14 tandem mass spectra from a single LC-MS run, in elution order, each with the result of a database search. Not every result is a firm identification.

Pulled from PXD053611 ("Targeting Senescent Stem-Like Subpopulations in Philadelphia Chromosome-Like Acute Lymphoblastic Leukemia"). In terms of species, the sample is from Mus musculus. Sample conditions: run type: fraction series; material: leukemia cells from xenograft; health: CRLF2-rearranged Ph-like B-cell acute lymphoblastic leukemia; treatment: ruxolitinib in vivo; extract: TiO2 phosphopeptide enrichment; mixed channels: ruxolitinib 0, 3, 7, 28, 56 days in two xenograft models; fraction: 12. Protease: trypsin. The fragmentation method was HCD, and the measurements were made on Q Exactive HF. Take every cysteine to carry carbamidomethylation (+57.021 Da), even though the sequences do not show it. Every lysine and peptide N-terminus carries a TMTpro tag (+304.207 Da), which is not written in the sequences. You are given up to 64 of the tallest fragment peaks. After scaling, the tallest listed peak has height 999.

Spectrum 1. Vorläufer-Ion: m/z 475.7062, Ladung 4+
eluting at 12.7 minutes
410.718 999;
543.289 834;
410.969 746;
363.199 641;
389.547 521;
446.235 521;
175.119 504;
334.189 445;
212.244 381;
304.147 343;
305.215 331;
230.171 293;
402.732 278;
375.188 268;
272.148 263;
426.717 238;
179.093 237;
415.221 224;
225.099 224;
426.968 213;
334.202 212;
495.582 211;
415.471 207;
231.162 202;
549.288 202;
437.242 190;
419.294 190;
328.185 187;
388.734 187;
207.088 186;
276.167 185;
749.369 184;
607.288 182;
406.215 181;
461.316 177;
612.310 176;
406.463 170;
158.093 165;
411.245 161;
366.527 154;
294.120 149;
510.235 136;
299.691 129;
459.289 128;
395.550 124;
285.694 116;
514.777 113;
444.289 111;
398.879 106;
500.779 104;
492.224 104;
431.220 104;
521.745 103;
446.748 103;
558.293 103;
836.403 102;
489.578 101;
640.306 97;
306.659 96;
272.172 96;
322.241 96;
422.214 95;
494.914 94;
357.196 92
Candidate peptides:
#1 RHS(ph)HSHS(ph)PM(ox)STR - strong, 95%
Ion assignments: 158.093 y1-NH3, 175.119 y1, 231.162 b1(2+), 272.148 y5-CH4SO(2+), 276.167 y2, 299.691 b2(2+), 304.147 y5(2+), 305.215 tag ion, 334.202 b3-H3PO4(2+), 363.199 y3, 402.732 b4-H3PO4(2+), 446.235 y4-CH4SO, 461.316 b1, 492.224 y4-H2O, 510.235 y4, 514.777 b6-H3PO4(2+), 543.289 y5-CH4SO, 607.288 y5

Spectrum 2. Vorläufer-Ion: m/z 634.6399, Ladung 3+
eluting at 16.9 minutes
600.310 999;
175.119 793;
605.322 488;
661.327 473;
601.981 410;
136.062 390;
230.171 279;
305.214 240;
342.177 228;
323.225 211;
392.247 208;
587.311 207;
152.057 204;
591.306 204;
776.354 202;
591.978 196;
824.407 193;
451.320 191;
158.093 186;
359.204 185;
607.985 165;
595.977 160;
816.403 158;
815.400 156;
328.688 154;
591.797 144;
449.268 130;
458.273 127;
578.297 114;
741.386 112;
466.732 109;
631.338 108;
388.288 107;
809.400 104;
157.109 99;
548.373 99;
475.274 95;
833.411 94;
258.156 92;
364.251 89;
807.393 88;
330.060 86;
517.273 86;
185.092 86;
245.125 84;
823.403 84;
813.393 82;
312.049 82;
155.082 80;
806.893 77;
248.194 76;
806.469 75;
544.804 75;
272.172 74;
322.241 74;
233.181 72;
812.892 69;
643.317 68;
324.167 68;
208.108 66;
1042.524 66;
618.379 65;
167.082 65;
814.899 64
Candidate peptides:
#1 SGSS(ph)PGLRDGSGTPSR - strong, 85%
#2 SGS(ph)SPGLRDGSGTPSR - very weak, 10%
The doubt is over which residue is modified.
Ion assignments, taking the likeliest candidate: 155.082 int. PG, 157.109 y1-H2O, 158.093 y1-NH3, 167.082 int. PS-H2O, 175.119 y1, 185.092 int. PS, 245.125 y2-NH3, 305.214 tag ion, 342.177 y3-NH3, 359.204 y3, 364.251 a1, 392.247 b1, 449.268 b2, 466.732 y9(2+), 517.273 y5, 591.306 y12-H2O(2+), 591.797 y12-NH3(2+), 600.310 y12(2+), 601.981 prec-H3PO4(3+), 605.322 b4-H3PO4, 643.317 y7-H2O, 661.327 y7, 776.354 y8

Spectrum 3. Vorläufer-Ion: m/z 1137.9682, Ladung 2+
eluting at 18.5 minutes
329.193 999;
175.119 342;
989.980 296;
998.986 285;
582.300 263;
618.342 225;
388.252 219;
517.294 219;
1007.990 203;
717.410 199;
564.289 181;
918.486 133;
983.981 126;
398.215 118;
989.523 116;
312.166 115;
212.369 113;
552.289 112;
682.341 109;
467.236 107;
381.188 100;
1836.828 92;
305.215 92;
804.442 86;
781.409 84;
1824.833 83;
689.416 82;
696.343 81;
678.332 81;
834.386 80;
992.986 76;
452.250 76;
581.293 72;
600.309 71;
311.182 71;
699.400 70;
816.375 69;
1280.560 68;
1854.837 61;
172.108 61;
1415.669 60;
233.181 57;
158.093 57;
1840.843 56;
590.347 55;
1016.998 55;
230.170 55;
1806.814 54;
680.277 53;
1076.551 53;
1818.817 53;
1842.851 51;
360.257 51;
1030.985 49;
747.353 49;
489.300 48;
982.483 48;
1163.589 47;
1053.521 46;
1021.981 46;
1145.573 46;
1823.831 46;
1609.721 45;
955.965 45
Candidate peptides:
#1 M(ox)ETVSNASS(ph)SSNPSS(ph)PGR - very weak, 30%
#2 M(ox)ETVSNAS(ph)SSSNPSS(ph)PGR - very weak, 25%
#3 M(ox)ETVSNASSSS(ph)NPSS(ph)PGR - very weak, 20%
#4 M(ox)ETVSNASSS(ph)SNPSS(ph)PGR - very weak, 20%
The doubt is over which residue is modified.
Ion assignments, taking the likeliest candidate: 158.093 y1-NH3, 175.119 y1, 305.215 tag ion, 311.182 y3-H2O, 312.166 y3-NH3, 329.193 y3, 398.215 y4-H3PO4, 452.250 b1, 517.294 b2-CH4SO, 581.293 b2, 582.300 y6-H3PO4, 618.342 b3-CH4SO, 680.277 y6, 682.341 b3, 696.343 y7-H3PO4, 717.410 b4-CH4SO, 781.409 b4, 804.442 b5-CH4SO, 918.486 b6-CH4SO, 982.483 b6, 989.523 b7-CH4SO, 1053.521 b7, 1076.551 b8-CH4SO

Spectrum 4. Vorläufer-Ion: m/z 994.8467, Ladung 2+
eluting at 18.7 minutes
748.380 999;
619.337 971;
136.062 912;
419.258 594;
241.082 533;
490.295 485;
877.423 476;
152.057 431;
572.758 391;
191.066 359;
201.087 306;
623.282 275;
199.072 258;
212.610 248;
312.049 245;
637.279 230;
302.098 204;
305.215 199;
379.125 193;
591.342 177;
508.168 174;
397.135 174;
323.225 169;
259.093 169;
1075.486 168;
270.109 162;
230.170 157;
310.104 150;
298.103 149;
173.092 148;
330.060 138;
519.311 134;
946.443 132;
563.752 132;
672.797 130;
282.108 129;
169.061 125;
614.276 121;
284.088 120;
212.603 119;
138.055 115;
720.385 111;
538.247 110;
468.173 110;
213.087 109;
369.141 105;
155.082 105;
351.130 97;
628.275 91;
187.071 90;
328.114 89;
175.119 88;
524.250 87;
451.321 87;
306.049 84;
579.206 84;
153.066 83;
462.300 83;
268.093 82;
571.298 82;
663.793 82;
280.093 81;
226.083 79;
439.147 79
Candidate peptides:
#1 NAEEES(ph)ES(ph)EAEEGD - very strong, 99%
Ion assignments: 191.066 y2, 302.098 y3-H2O, 305.215 tag ion, 419.258 b1, 462.300 a2, 490.295 b2, 591.342 a3, 619.337 b3, 720.385 a4, 748.380 b4, 877.423 b5, 946.443 b6-H3PO4, 1075.486 b7-H3PO4

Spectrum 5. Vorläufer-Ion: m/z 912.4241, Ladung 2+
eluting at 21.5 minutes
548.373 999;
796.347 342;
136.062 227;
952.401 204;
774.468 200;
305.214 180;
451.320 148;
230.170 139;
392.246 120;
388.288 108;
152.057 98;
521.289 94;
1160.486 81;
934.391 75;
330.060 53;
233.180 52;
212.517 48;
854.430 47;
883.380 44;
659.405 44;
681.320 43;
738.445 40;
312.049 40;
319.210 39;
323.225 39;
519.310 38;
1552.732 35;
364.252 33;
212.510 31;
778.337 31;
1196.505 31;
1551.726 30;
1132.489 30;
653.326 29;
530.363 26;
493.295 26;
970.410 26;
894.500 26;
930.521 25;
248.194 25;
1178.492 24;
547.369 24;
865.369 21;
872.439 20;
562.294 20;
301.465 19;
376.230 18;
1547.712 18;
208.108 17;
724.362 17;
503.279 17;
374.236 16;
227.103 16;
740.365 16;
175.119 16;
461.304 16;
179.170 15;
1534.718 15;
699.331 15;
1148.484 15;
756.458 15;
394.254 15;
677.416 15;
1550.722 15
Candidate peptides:
#1 SECDSS(ph)PEPK - very strong, 99%
Ion assignments: 227.103 int. PE, 305.214 tag ion, 364.252 a1, 392.246 b1, 451.320 y1, 493.295 a2, 503.279 b2-H2O, 521.289 b2, 530.363 y2-H2O, 548.373 y2, 653.326 a3, 659.405 y3-H2O, 677.416 y3, 681.320 b3, 756.458 y4-H2O, 774.468 y4, 778.337 b4-H2O, 796.347 b4, 865.369 b5-H2O, 883.380 b5, 930.521 y6-H3PO4, 952.401 b6-H3PO4, 1178.492 b8-H3PO4

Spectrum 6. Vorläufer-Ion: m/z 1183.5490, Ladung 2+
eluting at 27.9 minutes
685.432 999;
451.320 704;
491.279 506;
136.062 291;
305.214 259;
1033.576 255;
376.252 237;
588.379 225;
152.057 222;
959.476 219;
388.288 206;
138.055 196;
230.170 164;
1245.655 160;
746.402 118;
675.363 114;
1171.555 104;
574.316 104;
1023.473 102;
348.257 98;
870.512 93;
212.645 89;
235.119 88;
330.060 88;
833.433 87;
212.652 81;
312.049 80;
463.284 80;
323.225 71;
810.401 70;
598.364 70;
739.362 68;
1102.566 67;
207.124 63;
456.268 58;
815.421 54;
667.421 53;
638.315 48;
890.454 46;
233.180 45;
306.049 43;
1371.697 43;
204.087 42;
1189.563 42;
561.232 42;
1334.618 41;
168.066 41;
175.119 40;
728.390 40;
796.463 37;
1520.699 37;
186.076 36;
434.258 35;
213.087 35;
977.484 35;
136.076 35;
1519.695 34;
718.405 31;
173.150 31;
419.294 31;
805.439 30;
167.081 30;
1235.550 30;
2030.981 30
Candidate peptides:
#1 ADM(ox)TASGS(ph)PDYGQPHK - strong, 90%
#2 ADM(ox)TAS(ph)GSPDYGQPHK - very weak, 10%
The doubt is over which residue is modified.
Ion assignments, taking the likeliest candidate: 136.076 Y immonium, 207.124 int. PH-CO, 213.087 int. PD, 235.119 int. PH, 305.214 tag ion, 348.257 a1, 376.252 b1, 451.320 y1, 463.284 a2, 491.279 b2, 561.232 int. PDYGQ, 574.316 b3-CH4SO, 588.379 y2, 638.315 b3, 667.421 y3-H2O, 675.363 b4-CH4SO, 685.432 y3, 739.362 b4, 746.402 b5-CH4SO, 796.463 y4-NH3, 810.401 b5, 833.433 b6-CH4SO, 870.512 y5, 890.454 b7-CH4SO, 1023.473 b8-H3PO4, 1033.576 y6, 1235.550 b10-H3PO4, 1245.655 y8, 1371.697 y10-H3PO4

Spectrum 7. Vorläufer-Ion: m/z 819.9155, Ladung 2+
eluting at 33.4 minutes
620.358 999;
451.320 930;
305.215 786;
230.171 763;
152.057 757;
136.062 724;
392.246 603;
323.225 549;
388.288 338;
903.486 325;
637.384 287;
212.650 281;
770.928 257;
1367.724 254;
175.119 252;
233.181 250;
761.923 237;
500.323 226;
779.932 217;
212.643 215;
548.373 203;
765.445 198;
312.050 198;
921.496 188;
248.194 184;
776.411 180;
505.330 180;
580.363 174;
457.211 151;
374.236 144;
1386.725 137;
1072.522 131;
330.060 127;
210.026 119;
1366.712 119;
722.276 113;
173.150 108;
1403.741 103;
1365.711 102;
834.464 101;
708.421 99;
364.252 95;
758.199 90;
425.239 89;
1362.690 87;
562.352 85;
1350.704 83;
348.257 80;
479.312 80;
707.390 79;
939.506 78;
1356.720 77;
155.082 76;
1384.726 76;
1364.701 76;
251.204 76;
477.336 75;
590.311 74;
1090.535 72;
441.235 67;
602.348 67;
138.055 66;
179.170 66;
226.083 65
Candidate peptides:
#1 SLDSS(ph)GAGEK - very strong, 98%
Ion assignments: 305.215 tag ion, 364.252 a1, 392.246 b1, 451.320 y1, 477.336 a2, 505.330 b2, 562.352 y2-H2O, 580.363 y2, 602.348 b3-H2O, 620.358 b3, 637.384 y3, 707.390 b4, 708.421 y4, 765.445 y5, 770.928 prec-H3PO4(2+), 776.411 b5-H3PO4, 834.464 y6-H3PO4, 921.496 y7-H3PO4, 1090.535 b9-H3PO4

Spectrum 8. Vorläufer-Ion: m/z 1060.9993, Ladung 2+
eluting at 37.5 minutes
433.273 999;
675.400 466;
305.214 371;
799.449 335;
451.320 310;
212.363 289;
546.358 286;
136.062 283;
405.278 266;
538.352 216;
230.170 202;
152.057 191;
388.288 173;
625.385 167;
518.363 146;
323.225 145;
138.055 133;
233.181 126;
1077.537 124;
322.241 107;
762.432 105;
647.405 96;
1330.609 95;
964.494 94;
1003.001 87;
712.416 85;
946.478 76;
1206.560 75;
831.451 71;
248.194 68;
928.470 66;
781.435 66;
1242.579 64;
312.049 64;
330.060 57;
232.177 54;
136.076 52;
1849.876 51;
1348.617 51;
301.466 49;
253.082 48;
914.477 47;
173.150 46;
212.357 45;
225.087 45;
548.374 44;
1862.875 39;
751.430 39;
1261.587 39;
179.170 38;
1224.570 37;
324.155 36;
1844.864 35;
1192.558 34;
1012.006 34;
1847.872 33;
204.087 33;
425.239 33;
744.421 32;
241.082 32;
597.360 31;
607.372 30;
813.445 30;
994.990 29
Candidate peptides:
#1 QIESS(ph)DYDSSSSK - very strong, 98%
Ion assignments: 136.076 Y immonium, 305.214 tag ion, 405.278 a1, 433.273 b1, 451.320 y1, 518.363 a2, 538.352 y2, 546.358 b2, 607.372 y3-H2O, 625.385 y3, 647.405 a3, 675.400 b3, 712.416 y4, 744.421 b4-H2O, 762.432 b4, 781.435 y5-H2O, 799.449 y5, 831.451 b5-H3PO4, 914.477 y6, 946.478 b6-H3PO4, 1012.006 prec-H3PO4(2+), 1077.537 y7, 1192.558 y8, 1224.570 b8-H3PO4, 1261.587 y9-H3PO4, 1348.617 y10-H3PO4

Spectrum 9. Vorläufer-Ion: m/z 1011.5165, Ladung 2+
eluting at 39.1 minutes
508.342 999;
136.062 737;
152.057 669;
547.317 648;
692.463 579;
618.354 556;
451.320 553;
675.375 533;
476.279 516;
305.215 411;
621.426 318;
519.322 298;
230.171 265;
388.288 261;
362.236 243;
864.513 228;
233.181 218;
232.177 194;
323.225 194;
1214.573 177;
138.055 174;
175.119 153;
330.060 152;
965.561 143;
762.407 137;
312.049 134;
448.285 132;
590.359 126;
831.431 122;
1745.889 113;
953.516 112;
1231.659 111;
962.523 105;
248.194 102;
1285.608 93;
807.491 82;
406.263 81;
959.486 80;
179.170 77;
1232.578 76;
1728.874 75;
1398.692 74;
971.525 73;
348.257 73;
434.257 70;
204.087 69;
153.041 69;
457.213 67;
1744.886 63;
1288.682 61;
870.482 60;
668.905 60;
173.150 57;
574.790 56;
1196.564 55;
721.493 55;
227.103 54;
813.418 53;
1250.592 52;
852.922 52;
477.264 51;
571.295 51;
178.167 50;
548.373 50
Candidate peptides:
#1 GNAAGSS(ph)QTGDALGK - strong, 95%
Ion assignments: 305.215 tag ion, 362.236 b1, 448.285 a2, 451.320 y1, 476.279 b2, 508.342 y2, 519.322 a3, 547.317 b3, 590.359 a4, 618.354 b4, 621.426 y3, 675.375 b5, 692.463 y4, 762.407 b6, 807.491 y5, 831.431 b7-H3PO4, 864.513 y6, 959.486 b8-H3PO4, 962.523 prec-H3PO4(2+), 965.561 y7, 1232.578 b11-H3PO4

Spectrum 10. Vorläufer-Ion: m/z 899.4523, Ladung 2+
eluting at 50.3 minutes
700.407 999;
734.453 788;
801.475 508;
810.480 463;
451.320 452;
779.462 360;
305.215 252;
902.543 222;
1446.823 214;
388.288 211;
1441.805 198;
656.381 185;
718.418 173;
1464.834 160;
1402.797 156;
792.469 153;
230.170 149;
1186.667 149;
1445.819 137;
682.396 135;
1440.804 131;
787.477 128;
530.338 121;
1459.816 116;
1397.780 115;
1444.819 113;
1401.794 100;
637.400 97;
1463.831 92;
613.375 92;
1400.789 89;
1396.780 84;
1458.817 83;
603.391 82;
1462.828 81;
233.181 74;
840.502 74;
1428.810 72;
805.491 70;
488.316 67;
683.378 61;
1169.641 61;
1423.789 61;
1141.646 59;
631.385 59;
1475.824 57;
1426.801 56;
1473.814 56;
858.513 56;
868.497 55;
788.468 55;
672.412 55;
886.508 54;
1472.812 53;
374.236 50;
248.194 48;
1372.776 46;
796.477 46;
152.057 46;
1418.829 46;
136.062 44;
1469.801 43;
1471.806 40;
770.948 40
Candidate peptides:
#1 S(ph)RTS(ph)PAPWK - strong, 85%
#2 SRT(ph)S(ph)PAPWK - very weak, 10%
The doubt is over which residue is modified.
Ion assignments, taking the likeliest candidate: 305.215 tag ion, 451.320 y1, 530.338 b2-H3PO4, 631.385 b3-H3PO4, 637.400 y2, 734.453 y3, 787.477 y4-H2O, 788.468 y4-NH3, 805.491 y4, 902.543 y5

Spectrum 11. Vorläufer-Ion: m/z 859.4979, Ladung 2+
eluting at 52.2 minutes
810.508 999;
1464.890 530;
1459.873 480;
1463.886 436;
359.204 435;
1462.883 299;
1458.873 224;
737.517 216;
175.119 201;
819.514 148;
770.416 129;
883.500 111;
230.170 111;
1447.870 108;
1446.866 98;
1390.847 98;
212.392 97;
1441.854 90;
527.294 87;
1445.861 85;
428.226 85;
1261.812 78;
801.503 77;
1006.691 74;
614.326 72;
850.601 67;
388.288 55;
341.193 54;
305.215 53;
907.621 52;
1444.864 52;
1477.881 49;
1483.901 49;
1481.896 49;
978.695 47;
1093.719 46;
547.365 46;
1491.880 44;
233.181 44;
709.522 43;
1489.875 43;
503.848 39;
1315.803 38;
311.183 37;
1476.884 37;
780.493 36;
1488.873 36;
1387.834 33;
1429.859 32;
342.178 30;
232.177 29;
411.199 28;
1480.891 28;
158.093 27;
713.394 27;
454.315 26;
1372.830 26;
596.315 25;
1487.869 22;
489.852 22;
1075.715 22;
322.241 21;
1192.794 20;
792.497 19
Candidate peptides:
#1 KLGVSVS(ph)PSR - very strong, 99%
Ion assignments: 158.093 y1-NH3, 175.119 y1, 305.215 tag ion, 341.193 y3-H2O, 342.178 y3-NH3, 359.204 y3, 428.226 y4-H3PO4, 527.294 y5-H3PO4, 547.365 b5(2+), 614.326 y6-H3PO4, 709.522 a1, 713.394 y7-H3PO4, 737.517 b1, 770.416 y8-H3PO4, 810.508 prec-H3PO4(2+), 850.601 b2, 883.500 y9-H3PO4, 907.621 b3, 978.695 a4, 1006.691 b4, 1075.715 b5-H2O, 1093.719 b5, 1192.794 b6, 1261.812 b7-H3PO4

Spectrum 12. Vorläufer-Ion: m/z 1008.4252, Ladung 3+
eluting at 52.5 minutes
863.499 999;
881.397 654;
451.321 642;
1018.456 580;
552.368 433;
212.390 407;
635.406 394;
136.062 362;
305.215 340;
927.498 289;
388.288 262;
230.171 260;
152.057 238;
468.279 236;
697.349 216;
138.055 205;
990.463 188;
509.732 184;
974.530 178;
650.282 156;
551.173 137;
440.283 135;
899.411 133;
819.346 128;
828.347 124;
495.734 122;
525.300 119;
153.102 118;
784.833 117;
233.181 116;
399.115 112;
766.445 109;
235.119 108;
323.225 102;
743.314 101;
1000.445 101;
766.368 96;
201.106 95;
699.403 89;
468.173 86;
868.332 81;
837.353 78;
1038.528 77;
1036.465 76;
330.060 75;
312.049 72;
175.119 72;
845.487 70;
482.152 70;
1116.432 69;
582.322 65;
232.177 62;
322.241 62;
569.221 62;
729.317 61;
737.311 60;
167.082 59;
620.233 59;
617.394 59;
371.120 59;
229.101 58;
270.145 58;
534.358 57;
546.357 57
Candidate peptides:
#1 YGGDS(ph)DHPS(ph)DGETSVQPMM(ox)TK - weak, 40%
#2 YGGDS(ph)DHPSDGETS(ph)VQPMM(ox)TK - very weak, 30%
#3 YGGDS(ph)DHPSDGET(ph)SVQPMM(ox)TK - very weak, 20%
The doubt is over which residue is modified.
Ion assignments, taking the likeliest candidate: 305.215 tag ion, 440.283 a1, 451.321 y1, 468.279 b1, 509.732 b7-H3PO4(2+), 525.300 b2, 534.358 y2-H2O, 552.368 y2, 582.322 b3, 635.406 y3-CH4SO, 697.349 b4, 699.403 y3, 766.368 b5-H3PO4, 766.445 y4-CH4SO, 863.499 y5-CH4SO, 881.397 b6-H3PO4, 927.498 y5, 1018.456 b7-H3PO4, 1038.528 y6-NH3, 1116.432 b7

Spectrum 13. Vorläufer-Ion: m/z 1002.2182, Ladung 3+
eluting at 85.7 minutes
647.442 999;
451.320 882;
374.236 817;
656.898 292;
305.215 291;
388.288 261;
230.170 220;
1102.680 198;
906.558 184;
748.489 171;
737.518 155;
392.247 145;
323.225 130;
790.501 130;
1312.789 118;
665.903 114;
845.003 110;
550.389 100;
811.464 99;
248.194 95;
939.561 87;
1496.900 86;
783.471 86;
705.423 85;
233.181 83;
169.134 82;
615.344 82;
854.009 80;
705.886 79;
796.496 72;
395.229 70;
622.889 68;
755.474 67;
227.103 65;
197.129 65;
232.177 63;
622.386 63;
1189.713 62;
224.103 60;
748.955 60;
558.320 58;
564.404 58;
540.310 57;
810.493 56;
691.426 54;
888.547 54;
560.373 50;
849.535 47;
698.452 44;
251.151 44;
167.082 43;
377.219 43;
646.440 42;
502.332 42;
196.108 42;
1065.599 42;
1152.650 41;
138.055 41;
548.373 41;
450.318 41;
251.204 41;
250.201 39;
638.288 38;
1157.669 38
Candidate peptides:
#1 SPS(ph)GPVKS(ph)PPLSPVGTTPVK - moderate, 65%
#2 S(ph)PSGPVKS(ph)PPLSPVGTTPVK - very weak, 35%
The doubt is over which residue is modified.
Ion assignments, taking the likeliest candidate: 169.134 int. PV-CO, 197.129 int. PV, 305.215 tag ion, 392.247 b1, 395.229 int. PPLS, 451.320 y1, 550.389 y2, 558.320 b3-H3PO4, 615.344 b4-H3PO4, 622.386 b7-H3PO4(2+), 622.889 b7-H3PO4(2+) isotope, 638.288 b3-H2O, 647.442 y3, 691.426 y11-H2O(2+), 705.886 b8-H3PO4(2+), 748.489 y4, 748.955 y12(2+), 783.471 y13-H3PO4(2+), 811.464 b6-H3PO4, 849.535 y5, 888.547 y6-H2O, 906.558 y6, 1102.680 y8, 1189.713 y9, 1496.900 y12

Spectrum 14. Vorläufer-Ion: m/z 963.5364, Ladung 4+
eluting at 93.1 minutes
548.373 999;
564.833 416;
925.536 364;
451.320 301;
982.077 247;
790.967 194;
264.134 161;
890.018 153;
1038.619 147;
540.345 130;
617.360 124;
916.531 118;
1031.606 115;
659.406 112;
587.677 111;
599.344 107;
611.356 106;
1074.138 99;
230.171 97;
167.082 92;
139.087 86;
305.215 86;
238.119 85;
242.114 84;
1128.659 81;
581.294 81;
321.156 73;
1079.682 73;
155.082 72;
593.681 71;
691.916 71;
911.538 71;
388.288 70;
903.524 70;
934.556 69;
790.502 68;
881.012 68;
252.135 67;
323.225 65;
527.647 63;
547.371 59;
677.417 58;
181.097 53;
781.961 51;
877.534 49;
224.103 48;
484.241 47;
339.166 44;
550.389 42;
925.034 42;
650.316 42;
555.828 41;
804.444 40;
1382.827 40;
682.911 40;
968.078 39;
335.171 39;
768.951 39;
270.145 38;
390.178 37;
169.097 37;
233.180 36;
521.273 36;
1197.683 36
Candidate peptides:
#1 RKADTTTPTPTAILAPGSPAS(ph)PPGSLEPK - moderate, 80%
#2 RKADTTTPTPTAILAPGS(ph)PASPPGSLEPK - very weak, 15%
The doubt is over which residue is modified.
Ion assignments, taking the likeliest candidate: 155.082 int. PG, 169.097 int. AP, 224.103 int. PGS-H2O, 242.114 int. PGS, 252.135 int. PPG, 270.145 int. PTA, 305.215 tag ion, 339.166 int. PGSP, 451.320 y1, 484.241 int. PGSLE, 527.647 b9(3+), 540.345 b4(2+), 548.373 y2, 555.828 y8-H2O(2+), 564.833 y8(2+), 581.294 int. PPGSLE, 593.681 b11(3+), 599.344 y9-H3PO4(2+), 617.360 b12(3+), 659.406 y3-H2O, 677.417 y3, 682.911 b7-H2O(2+), 691.916 b7(2+), 781.961 b9-H2O(2+), 790.502 y4, 790.967 b9(2+), 877.534 y5, 881.012 b11-H2O(2+), 890.018 b11(2+), 925.536 b12(2+), 934.556 y6, 982.077 b13(2+), 1031.606 y7, 1038.619 b14(2+), 1074.138 b15(2+), 1079.682 b4, 1128.659 y8, 1197.683 y9-H3PO4, 1382.827 b7